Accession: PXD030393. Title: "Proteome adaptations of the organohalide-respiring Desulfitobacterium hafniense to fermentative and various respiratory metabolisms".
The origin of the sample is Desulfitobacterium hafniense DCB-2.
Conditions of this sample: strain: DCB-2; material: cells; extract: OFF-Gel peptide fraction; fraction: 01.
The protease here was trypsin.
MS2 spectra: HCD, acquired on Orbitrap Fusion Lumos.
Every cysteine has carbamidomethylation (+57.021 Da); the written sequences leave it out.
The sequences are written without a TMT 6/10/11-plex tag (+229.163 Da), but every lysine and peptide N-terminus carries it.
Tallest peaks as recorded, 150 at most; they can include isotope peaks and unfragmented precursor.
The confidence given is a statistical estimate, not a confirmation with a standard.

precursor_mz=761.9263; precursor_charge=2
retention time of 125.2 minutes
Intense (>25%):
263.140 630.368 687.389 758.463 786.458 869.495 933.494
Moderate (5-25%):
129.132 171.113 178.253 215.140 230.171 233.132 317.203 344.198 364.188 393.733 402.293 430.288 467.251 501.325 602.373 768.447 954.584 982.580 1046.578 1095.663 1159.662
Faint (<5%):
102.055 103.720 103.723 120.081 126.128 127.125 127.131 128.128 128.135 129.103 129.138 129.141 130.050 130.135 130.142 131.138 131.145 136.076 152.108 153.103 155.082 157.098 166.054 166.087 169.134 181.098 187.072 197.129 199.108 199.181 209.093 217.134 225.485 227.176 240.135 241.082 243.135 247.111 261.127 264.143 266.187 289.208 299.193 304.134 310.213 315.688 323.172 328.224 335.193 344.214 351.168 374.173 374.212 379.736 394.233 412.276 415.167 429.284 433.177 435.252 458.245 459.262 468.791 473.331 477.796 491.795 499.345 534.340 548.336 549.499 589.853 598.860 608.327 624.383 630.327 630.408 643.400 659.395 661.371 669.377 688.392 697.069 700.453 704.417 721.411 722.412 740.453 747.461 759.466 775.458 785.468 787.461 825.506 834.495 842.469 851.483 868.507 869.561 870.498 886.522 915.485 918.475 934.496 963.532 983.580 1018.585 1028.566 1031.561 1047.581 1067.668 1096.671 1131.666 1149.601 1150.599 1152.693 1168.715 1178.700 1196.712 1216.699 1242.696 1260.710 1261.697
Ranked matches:
- SLAEGVM[Oxidation]LLTPF - 0.99
Mods: oxidation on M7
Formula: C67[13C]4H116N13[15N]O20S
Precursor mass error: +4.3 ppm
Cleavages seen: 11 of 11
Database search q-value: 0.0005
Protein match: Extracellular ligand-binding receptor (Dhaf_4926, B8G0I4)
Residues: 282-293
Cleavage: one end was not made by the enzyme
Peaks accounted for: 166.087 [y1], 263.140 [y2], 364.188 [y3], 317.203 [b1], 430.288 [b2], 501.325 [b3], 630.368 [b4], 687.389 [b5], 786.458 [b6], 933.494 [b7], 1046.578 [b8], 1159.662 [b9], 1260.710 [b10], 459.262 [y4-H2O], 412.276 [b2-H2O], 669.377 [b5-H2O], 768.447 [b6-H2O], 869.495 [b7-CH4SO], 915.485 [b7-H2O], 982.580 [b8-CH4SO], 1028.566 [b8-H2O], 1095.663 [b9-CH4SO], 1196.712 [b10-CH4SO], 1242.696 [b10-H2O], 289.208 [a1], 402.293 [a2], 473.331 [a3], 602.373 [a4], 659.395 [a5], 758.463 [a6], 1018.585 [a8], 1131.666 [a9], 129.103 [internal GV-CO], 157.098 [internal GV], 171.113 [internal TP-CO], 181.098 [internal TP-H2O], 187.072 [internal EG], 197.129 [internal LT-H2O], 199.108 [internal TP], 199.181 [internal LL-CO], 215.140 [internal LT], 227.176 [internal LL], 233.132 [internal M[Oxidation]L-CO], 247.111 [internal VM[Oxidation]], 261.127 [internal M[Oxidation]L], 304.134 [internal GVM[Oxidation]], 310.213 [internal LLT-H2O], 328.224 [internal LLT], 374.212 [internal M[Oxidation]LL], 433.177 [internal EGVM[Oxidation]], 102.055 [E immonium], 120.081 [F immonium], 230.171 [intact tag], 126.128 [tag reporter], 127.125 [tag reporter], 127.131 [tag reporter], 128.128 [tag reporter], 128.135 [tag reporter], 129.132 [tag reporter], 129.138 [tag reporter], 129.141 [tag reporter], 130.135 [tag reporter], 130.142 [tag reporter], 131.138 [tag reporter], 131.145 [tag reporter], 264.143 [y2 13C], 688.392 [b5 13C], 759.466 [a6 13C], 787.461 [b6 13C], 870.498 [b7-CH4SO 13C], 934.496 [b7 13C], 983.580 [b8-CH4SO 13C], 1047.581 [b8 13C], 1096.671 [b9-CH4SO 13C]